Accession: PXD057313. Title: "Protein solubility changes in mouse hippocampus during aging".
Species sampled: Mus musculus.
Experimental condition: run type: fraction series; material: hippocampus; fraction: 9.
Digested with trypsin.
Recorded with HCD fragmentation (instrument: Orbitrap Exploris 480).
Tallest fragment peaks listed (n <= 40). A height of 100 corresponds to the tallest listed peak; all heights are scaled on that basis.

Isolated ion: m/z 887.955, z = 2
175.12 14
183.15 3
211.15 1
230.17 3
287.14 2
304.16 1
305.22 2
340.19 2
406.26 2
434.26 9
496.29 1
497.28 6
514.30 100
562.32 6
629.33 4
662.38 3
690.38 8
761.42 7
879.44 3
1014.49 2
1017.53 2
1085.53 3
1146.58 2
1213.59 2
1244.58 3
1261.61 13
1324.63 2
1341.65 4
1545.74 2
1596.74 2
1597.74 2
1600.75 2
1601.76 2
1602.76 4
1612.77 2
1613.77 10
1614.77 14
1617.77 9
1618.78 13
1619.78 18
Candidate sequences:
1. [+304.2071]-EQQAQQEDPIER, probability 0.99
Formula: C67[13C]7H120N20[15N]2O28 | Calculated monoisotopic mass: 1773.8818 Da | Explained intensity: 72% | Cleavages seen: 9 of 11 | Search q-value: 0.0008 | Source protein: Rab GTPase-activating protein 1 (Rabgap1, A2AWA9) | Precursor neutral mass: 1773.895 Da | Residues the ladder does not order: P9-I10
Explained peaks:
* 175.12 = y1
* 183.15 = internal-PI-CO
* 211.15 = internal-PI
* 287.14 = y2-NH3
* 304.16 = y2
* 305.22 = tag ion
* 340.19 = internal-PIE
* 406.26 = a1
* 434.26 = b1
* 496.29 = y4-H2O
* 497.28 = y4-NH3
* 514.30 = y4
* 562.32 = b2
* 629.33 = y5
* 662.38 = a3
* 690.38 = b3
* 761.42 = b4
* 879.44 = parent-NH3++
* 1014.49 = y8
* 1017.53 = b6
* 1085.53 = y9
* 1146.58 = b7
* 1213.59 = y10
* 1244.58 = b8-NH3
* 1261.61 = b8
* 1324.63 = y11-NH3
* 1341.65 = y11